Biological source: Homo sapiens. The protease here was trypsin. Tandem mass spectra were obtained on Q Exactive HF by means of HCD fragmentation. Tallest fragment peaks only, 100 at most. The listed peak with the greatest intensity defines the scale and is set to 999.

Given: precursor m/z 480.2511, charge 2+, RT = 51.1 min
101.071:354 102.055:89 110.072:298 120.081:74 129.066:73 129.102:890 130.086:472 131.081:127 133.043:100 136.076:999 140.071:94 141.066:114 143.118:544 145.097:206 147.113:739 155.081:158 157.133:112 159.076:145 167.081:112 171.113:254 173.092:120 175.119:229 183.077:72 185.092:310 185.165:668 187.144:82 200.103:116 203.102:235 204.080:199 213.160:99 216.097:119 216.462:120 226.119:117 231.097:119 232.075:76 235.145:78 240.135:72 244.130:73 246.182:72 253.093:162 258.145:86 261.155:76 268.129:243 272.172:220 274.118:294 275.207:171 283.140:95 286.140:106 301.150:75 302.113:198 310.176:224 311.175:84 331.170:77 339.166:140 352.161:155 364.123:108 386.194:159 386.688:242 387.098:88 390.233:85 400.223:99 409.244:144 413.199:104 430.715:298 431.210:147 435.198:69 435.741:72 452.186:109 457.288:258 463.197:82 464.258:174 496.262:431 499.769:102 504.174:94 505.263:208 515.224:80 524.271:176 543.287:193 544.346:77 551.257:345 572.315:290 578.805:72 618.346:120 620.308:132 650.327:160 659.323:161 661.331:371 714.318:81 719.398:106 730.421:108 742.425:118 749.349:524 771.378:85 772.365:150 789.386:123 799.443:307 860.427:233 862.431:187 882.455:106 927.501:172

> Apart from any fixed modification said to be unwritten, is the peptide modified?
No, none to report.

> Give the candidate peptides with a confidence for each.
VAQHDVYK - almost certain

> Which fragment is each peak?
y1 147.113
y2 310.176
y3 409.244
y4 524.271
y5 661.331
y5^2+ 331.170
y6 789.386
y7 860.427
y7^2+ 430.715
b2 171.113
b5 551.257
b6 650.327
y1-H2O 129.102
y1-NH3 130.086
y6-H2O 771.378
y6-NH3 772.365
y6-H2O^2+ 386.194
y6-NH3^2+ 386.688
a2 143.118
int. HDV 352.161
int. AQHD 452.186
int. HDVY 515.224
imm Q 101.071
imm H 110.072
imm Y 136.076

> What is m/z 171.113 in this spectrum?
You are looking at b2 at m/z 171.113, which corresponds to the first 2 residues (VA), charge 1+.